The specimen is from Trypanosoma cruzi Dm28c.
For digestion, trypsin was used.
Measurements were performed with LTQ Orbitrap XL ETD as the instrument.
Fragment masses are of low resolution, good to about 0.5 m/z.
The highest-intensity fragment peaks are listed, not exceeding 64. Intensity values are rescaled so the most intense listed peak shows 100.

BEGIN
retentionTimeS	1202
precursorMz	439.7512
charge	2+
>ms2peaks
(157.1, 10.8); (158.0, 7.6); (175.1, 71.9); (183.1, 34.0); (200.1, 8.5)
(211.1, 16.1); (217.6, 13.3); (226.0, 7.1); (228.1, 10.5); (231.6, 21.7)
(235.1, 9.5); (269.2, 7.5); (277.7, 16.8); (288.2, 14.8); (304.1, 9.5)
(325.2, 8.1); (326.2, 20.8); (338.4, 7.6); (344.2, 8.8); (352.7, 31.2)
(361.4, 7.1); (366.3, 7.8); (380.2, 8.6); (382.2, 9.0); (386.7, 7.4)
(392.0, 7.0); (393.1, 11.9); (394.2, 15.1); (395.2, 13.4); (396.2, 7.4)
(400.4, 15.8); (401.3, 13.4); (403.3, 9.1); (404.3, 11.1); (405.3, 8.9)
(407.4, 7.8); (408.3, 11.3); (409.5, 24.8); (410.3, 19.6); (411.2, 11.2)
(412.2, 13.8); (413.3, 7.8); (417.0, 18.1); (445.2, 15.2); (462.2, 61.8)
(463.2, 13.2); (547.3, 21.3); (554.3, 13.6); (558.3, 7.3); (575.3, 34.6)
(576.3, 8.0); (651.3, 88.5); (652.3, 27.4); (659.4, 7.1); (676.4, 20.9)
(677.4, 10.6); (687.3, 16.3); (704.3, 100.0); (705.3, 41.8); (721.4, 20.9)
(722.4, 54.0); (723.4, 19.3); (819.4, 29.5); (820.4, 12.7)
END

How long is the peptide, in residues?
Its length is 7 residues.

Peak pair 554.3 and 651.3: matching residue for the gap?
The step is 97.0; proline (P) has residue mass 97.1 and matches it.

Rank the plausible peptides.
RAPHLER
P(correct): 99%
Competing matches: none

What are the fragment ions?
157.1 y1-H2O, 175.1 y1, 200.1 a2, 211.1 b2-NH3, 228.1 b2, 277.7 y4++, 304.1 y2, 325.2 b3, 326.2 y5++, 352.7 b6++ or y6-H2O++, 445.2 b4-NH3, 462.2 b4, 463.2 b4 M+1, 547.3 a5, 554.3 y4, 558.3 b5-NH3, 575.3 b5, 576.3 b5 M+1, 651.3 y5, 652.3 y5 M+1, 676.4 a6, 687.3 b6-NH3, 704.3 b6, 705.3 b6 M+1, 722.4 y6, 723.4 y6 M+1

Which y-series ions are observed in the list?
y1, y2, y4, y5 and y6.

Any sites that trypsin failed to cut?
1 altogether: after R1.